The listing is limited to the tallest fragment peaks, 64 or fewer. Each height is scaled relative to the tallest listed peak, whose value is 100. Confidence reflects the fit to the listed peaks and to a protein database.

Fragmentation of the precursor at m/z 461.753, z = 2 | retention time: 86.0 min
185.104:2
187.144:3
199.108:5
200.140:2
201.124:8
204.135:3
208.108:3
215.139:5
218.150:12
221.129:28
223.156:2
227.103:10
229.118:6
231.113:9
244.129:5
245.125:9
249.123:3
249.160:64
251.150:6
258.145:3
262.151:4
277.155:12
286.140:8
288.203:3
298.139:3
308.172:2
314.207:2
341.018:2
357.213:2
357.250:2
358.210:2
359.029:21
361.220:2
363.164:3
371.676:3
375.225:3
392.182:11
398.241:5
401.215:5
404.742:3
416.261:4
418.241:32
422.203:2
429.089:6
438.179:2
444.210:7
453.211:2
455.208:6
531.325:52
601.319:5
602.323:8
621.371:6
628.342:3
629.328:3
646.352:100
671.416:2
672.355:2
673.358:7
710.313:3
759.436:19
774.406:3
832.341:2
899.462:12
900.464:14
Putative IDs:
  YLDIGVSR (0.99)
Modified residues: none
Monoisotopic mass: 921.4920 Da
Intensity explained: 59%
Bond coverage: 6 of 7
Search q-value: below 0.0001
Taxon: Chlorobaculum tepidum
Observed mass: 921.491 Da
What each peak is:
185.104:2 ?
187.144:3 ?
199.108:5 ?
200.140:2 ?
201.124:8 LD-CO internal
204.135:3 ?
208.108:3 ?
215.139:5 ?
218.150:12 ?
221.129:28 ?
223.156:2 ?
227.103:10 ?
229.118:6 LD internal
231.113:9 ?
244.129:5 GVS internal
245.125:9 y2-NH3
249.123:3 ?
249.160:64 a2
251.150:6 ?
258.145:3 ?
262.151:4 y2
277.155:12 b2
286.140:8 DIG internal
288.203:3 ?
298.139:3 ?
308.172:2 ?
314.207:2 ?
341.018:2 ?
357.213:2 IGVS internal
357.250:2 ?
358.210:2 ?
359.029:21 ?
361.220:2 y3
363.164:3 ?
371.676:3 ?
375.225:3 ?
392.182:11 b3
398.241:5 ?
401.215:5 y4-NH3
404.742:3 ?
416.261:4 ?
418.241:32 y4
422.203:2 ?
429.089:6 ?
438.179:2 ?
444.210:7 ?
453.211:2 ?
455.208:6 ?
531.325:52 y5
601.319:5 ?
602.323:8 ?
621.371:6 ?
628.342:3 y6-H2O
629.328:3 y6-NH3
646.352:100 y6
671.416:2 ?
672.355:2 ?
673.358:7 ?
710.313:3 ?
759.436:19 y7
774.406:3 ?
832.341:2 ?
899.462:12 ?
900.464:14 ?

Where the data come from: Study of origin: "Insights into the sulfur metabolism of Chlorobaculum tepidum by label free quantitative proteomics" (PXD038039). The analysed material came from Chlorobaculum tepidum TLS. Experimental condition: material: whole cell lysate; time: 20 hours post incubation. Digestion protease: trypsin. Fragmentation mode: HCD.